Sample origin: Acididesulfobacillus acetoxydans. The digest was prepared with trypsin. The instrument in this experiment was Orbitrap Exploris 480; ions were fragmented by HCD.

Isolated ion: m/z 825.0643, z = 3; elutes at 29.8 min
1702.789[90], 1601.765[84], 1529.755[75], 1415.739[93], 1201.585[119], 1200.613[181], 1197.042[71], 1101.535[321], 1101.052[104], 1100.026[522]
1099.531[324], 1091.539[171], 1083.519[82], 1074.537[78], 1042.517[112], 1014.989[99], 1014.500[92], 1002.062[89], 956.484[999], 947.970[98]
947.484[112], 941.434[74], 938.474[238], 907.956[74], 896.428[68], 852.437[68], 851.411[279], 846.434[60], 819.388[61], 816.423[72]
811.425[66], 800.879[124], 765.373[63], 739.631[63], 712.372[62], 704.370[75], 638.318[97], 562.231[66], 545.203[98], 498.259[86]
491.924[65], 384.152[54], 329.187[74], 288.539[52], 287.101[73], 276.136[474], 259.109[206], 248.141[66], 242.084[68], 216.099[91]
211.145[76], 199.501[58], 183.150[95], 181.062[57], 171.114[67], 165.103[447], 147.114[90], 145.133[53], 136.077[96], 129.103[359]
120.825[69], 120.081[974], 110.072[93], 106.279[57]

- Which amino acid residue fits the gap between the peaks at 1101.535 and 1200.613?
  The two peaks differ by 99.078; this matches valine (V), residue mass 99.068.

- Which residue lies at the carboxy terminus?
  Lysine, i.e. K.

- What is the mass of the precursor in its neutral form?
  2472.171 Da, obtained as 3 × (m/z − 1.00728).

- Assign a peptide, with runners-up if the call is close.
  FQNGDPLTADDVVYSFNREASK
Reliability: confident

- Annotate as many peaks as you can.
  147.11 (y1); 704.37 (y6); 938.47 (y8); 1101.54 (y9); 1200.61 (y10); 1529.76 (y13); 765.37 (y13(2+)); 800.88 (y14(2+)); 851.41 (y15(2+)); 907.96 (y16(2+)); 956.48 (y17(2+)); 1042.52 (y19(2+)); 1099.53 (y20(2+)); 276.14 (b2); 562.23 (b5); 129.10 (y1-H2O); 1083.52 (y9-H2O); 947.48 (y17-H2O(2+)); 947.97 (y17-NH3(2+)); 259.11 (b2-NH3); 545.20 (b5-NH3); 248.14 (a2); 819.39 (precursor-NH3(3+)); 183.15 (internal PL-CO); 211.15 (internal PL); 287.10 (internal NGD); 384.15 (internal NGDP); 498.26 (internal PLTAD); 120.08 (imm. F); 136.08 (imm. Y); 1100.03 (y20(2+) 13C)

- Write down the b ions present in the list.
  b2 and b5.